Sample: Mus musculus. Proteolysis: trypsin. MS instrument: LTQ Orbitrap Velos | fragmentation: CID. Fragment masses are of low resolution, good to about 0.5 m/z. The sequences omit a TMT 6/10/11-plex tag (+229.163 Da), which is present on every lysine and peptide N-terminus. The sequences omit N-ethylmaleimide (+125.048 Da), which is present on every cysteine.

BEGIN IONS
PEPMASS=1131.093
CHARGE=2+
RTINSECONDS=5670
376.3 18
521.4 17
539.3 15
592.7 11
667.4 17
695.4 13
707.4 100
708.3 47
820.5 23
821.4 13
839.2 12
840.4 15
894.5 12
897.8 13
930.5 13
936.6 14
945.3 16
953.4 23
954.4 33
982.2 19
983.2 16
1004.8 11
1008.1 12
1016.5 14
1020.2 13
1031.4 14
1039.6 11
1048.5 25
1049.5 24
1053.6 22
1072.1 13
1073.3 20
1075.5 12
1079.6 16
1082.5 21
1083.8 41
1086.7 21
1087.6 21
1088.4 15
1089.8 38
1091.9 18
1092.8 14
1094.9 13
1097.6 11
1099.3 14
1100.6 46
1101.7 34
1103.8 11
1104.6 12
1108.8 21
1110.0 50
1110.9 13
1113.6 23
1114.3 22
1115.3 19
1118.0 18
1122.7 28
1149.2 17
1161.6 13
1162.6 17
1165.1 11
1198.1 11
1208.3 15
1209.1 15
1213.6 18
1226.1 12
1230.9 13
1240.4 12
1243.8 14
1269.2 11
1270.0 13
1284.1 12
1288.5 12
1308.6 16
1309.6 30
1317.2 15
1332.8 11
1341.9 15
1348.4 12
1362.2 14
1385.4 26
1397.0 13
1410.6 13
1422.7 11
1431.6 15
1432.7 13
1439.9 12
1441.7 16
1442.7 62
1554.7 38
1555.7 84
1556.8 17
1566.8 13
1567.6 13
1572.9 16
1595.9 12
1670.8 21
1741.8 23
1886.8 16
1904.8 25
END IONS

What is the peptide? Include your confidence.
QYADICLFNTAQYK
Confidence: 0.99
Close rivals: none close

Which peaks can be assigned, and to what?
707.4: b4, 708.3: b4 13C, 1100.6: y7, 1554.7: y10, 1101.7: y7 13C, 1048.5: b6, 820.5: b5, 953.4: y6, 376.3: y1, 1213.6: y8, 667.4: y3, 521.4: b2, 1441.7: y9, 1308.6: b8, 539.3: y2, 1031.4: b6-NH3, 1566.8: a11, 1161.6: b7, 1422.7: b9

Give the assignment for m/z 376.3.
Peak m/z 376.3 -> y1: the last residue (K), charge 1+.

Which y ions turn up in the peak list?
y1, y2, y3, y6, y7, y8, y9 and y10.

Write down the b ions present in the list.
b2, b4, b5, b6, b7, b8 and b9.